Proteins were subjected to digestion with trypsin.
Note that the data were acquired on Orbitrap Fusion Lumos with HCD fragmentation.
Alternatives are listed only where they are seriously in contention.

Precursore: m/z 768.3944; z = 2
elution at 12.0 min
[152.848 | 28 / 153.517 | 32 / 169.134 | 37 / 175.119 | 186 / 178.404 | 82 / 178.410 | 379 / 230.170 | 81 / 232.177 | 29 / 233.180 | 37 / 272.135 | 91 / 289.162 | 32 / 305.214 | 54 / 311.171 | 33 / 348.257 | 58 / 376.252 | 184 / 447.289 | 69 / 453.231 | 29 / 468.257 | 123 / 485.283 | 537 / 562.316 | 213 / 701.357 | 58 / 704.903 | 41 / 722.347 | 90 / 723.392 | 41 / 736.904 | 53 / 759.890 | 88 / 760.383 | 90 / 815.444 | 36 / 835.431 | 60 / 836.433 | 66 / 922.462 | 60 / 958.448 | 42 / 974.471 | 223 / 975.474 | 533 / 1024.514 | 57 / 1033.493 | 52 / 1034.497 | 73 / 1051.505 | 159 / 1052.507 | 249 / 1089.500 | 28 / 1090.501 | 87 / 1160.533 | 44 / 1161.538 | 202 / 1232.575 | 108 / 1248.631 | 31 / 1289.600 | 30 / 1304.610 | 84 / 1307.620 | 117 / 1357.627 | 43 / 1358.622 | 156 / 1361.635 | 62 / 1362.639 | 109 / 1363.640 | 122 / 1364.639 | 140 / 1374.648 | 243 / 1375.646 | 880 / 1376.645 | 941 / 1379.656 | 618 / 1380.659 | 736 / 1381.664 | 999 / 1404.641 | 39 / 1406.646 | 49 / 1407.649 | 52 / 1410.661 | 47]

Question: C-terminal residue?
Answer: Arginine, R.

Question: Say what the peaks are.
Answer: 485.28 -> y(4) | 974.47 -> y(8) | 562.32 -> b(3) | 175.12 -> y(1) | 376.25 -> b(1) | 1051.51 -> b(7) | 468.26 -> y(4)-17 | 272.14 -> y(2)-17 | 722.35 -> b(4) | 447.29 -> b(2) | 922.46 -> b(6) | 835.43 -> b(5) | 701.36 -> y(6) | 348.26 -> a(1) | 305.21 -> tag ion | 1033.49 -> b(7)-18 | 1160.53 -> y(10) | 311.17 -> int. PVN | 289.16 -> y(2) | 1089.50 -> y(9)

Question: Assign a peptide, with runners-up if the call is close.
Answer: (+304.21)-AADC(+57.02)ISEPVNR
Reliability: near certain

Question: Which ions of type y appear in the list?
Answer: y1, y2, y4, y6, y8, y9 and y10.

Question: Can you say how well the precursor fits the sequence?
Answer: +0.5 ppm, based on a calculated m/z of 768.3940.

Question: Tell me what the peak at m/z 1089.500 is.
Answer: The ion observed at m/z 1089.500 is y(9). It represents the last 9 residues (DCISEPVNR), charge 1+.